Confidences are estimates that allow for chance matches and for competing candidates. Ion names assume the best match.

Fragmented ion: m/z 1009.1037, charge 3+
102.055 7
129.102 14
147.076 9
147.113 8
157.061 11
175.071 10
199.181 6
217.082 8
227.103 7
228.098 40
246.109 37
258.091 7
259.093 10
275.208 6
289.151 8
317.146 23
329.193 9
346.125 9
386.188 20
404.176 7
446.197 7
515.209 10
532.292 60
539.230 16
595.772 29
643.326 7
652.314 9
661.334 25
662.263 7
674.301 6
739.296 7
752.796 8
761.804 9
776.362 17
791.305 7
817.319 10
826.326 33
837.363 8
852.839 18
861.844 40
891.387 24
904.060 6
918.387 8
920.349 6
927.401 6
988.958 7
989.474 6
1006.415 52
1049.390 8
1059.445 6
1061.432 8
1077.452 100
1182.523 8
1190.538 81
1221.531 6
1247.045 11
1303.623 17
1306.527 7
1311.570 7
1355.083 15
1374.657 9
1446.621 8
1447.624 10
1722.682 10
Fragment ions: imm E 102.055; y1-H2O 129.102; a2 147.076; y1 147.113; b2-H2O 157.061; b2 175.071; internal SE 217.082; internal EP 227.103; b3-H2O 228.098; b3 246.109; internal PC[+57.0215] 258.091; internal EE 259.093; y2 275.208; a4 289.151; b4 317.146; internal SEE 346.125; internal PC[+57.0215]K 386.188; b5 404.176; y7++ 446.197; b6-H2O 515.209; y4 532.292; y9++ 539.230; y10++ 595.772; y5-H2O 643.326; y11++ 652.314; y5 661.334; b7 662.263; b14-H2O++ 752.796; b14++ 761.804; y6 776.362; b8 791.305; b15-H2O++ 817.319; b15++ 826.326; b16-H2O++ 852.839; b16++ 861.844; y7 891.387; b17++ 918.387; b9 920.349; y24+++ 927.401; y17++ 988.958; y8 1006.415; b10 1049.390; y9-H2O 1059.445; y9 1077.452; y20++ 1182.523; y10 1190.538; y21++ 1247.045; y11 1303.623; b12 1306.527; y22++ 1311.570; y23++ 1355.083; y12 1374.657; b16 1722.682
Top hit: SSAASEEEEEKESEEAILADDDEPC[+57.0215]KK
P(correct): 99%
Formula: C121H193N31O57S
Calculated monoisotopic mass: 3024.2877 Da
Precursor error: +0.5 ppm
Source protein: Remodeling and spacing factor 1 (RSF1, Q96T23)
Protein positions: 870-896
Precursor neutral mass: 3024.289 Da

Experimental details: Sample source (organism): Homo sapiens. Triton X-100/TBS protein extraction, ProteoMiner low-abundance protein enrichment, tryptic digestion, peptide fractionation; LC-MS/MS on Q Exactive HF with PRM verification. Sample details: material: bladder tissue; method: LC-MS/MS, Q Exactive HF. The digest was prepared with trypsin. Acquired with HCD fragmentation.